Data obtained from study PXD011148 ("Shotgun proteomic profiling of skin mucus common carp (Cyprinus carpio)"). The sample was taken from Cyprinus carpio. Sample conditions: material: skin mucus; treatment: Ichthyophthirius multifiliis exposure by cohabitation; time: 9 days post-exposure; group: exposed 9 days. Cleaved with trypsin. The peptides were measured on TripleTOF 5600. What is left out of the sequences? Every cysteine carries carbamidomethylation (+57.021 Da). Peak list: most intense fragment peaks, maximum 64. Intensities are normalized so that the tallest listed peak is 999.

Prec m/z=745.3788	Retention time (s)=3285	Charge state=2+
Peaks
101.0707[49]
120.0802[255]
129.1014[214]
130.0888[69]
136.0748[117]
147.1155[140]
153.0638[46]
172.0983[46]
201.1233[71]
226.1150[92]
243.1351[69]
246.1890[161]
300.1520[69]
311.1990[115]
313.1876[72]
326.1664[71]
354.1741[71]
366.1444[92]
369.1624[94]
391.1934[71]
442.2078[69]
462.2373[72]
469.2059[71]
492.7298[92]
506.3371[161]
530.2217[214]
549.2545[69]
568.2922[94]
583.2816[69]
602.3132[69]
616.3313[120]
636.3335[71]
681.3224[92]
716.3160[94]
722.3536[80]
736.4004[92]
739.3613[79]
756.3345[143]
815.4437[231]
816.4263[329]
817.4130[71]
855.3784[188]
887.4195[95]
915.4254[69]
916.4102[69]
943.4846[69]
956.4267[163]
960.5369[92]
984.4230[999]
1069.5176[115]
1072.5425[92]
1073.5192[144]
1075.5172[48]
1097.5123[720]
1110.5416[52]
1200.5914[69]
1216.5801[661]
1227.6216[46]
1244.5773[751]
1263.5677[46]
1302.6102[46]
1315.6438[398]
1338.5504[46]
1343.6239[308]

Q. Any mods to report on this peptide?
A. Yes. Modification(s): acetylation on the N-terminus.

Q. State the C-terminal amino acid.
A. K, that is, lysine.

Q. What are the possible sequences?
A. [+42.0106]-SEDRPEVELFVK
Reliability: firm
Close rivals: none

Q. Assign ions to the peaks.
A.
120.0802: imm. F
129.1014: y(1)-H2O
130.0888: y(1)-NH3
147.1155: y(1)
243.1351: EL internal
506.3371: y(4)
530.2217: b(4)
549.2545: b(9)(2+)
568.2922: PEVEL internal
616.3313: y(10)(2+)
855.3784: b(7)
956.4267: a(8)
960.5369: y(8)
984.4230: b(8)
1069.5176: a(9)
1097.5123: b(9)
1216.5801: a(10)
1244.5773: b(10)
1315.6438: a(11)
1343.6239: b(11)